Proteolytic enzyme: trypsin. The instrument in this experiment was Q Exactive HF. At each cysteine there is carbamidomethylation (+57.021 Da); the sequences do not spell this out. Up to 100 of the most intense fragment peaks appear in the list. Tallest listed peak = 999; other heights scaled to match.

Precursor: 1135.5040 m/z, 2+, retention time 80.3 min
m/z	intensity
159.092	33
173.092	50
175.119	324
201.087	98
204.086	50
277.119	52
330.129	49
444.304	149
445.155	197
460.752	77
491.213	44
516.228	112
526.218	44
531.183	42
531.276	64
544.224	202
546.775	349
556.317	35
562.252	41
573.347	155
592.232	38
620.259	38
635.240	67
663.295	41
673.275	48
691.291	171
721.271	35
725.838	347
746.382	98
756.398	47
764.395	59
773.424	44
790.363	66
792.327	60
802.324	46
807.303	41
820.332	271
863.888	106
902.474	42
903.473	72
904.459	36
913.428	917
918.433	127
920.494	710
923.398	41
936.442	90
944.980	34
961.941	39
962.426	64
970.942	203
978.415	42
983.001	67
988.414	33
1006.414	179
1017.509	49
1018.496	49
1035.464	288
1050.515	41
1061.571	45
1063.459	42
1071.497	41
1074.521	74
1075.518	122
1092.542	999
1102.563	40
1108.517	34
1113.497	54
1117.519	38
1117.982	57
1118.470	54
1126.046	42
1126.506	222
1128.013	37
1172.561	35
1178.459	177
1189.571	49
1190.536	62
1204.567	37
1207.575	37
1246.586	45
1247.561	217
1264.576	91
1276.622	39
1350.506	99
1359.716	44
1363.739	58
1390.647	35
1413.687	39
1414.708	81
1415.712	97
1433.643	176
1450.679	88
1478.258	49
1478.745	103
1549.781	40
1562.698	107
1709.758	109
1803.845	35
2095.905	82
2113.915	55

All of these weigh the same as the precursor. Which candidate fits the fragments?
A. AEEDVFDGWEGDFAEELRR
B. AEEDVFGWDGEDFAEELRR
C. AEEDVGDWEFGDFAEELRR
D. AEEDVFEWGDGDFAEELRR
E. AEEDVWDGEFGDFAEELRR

D, namely AEEDVFEWGDGDFAEELRR. A count of matched b and y ions gives 20 for A, 17 for B, 18 for C, 26 for D and 18 for E.

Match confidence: very high, 99%
Assigned peaks: 159.092: Imm-W, 173.092: a2, 175.119: y1, 201.087: b2, 277.119: internal-FE, 330.129: b3, 444.304: y3, 445.155: b4, 491.213: internal-EDVF, 516.228: a5, 526.218: b5-H2O, 544.224: b5, 546.775: y9 2+, 556.317: y4-NH3, 573.347: y4, 663.295: a6, 673.275: b6-H2O, 691.291: b6, 725.838: y12 2+, 756.398: y6-NH3, 773.424: y6, 790.363: y13 2+, 802.324: b7-H2O, 820.332: b7, 863.888: y14 2+, 902.474: y7-H2O, 903.473: y7-NH3, 913.428: y15 2+, 920.494: y7, 961.941: y16-H2O 2+, 962.426: y16-NH3 2+, 970.942: y16 2+, 978.415: a8, 988.414: b8-H2O, 1006.414: b8, 1017.509: y8-H2O, 1018.496: y8-NH3, 1035.464: y17 2+, 1074.521: y9-H2O, 1075.518: y9-NH3, 1092.542: y9, 1126.506: precursor-H2O 2+, 1178.459: b10, 1189.571: y10-H2O, 1190.536: y10-NH3, 1207.575: y10, 1246.586: y11-H2O, 1247.561: y11-NH3, 1264.576: y11, 1350.506: b12, 1433.643: y12-NH3, 1450.679: y12, 1562.698: y13-NH3, 1709.758: y14-NH3, 2095.905: b18